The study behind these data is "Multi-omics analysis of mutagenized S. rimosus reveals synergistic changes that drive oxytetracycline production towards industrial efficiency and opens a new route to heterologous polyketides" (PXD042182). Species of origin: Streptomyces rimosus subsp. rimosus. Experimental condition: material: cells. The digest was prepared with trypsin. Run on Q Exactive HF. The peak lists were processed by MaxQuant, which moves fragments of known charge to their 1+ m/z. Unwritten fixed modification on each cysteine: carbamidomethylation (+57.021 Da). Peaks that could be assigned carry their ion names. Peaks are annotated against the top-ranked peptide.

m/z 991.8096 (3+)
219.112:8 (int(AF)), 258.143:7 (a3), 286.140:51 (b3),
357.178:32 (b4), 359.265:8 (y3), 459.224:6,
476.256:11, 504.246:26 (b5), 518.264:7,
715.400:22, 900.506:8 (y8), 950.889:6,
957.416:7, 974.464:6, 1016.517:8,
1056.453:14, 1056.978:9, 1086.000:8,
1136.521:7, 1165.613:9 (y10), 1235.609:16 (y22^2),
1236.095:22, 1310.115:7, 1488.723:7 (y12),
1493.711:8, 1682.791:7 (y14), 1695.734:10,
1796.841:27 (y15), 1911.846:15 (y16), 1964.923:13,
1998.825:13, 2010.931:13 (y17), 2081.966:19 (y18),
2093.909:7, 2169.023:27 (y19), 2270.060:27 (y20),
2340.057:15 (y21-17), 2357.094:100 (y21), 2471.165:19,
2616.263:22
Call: ADVAFLSTSAVDNGHCYHQAQENVLVK 99%
Precursor error: -0.6 ppm
Backbone bonds with an ion: 15 of 26
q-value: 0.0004
Protein: Glycerol-3-phosphate regulon repressor (glpR4, A0ABY3Z333)
Organism: Streptomyces rimosus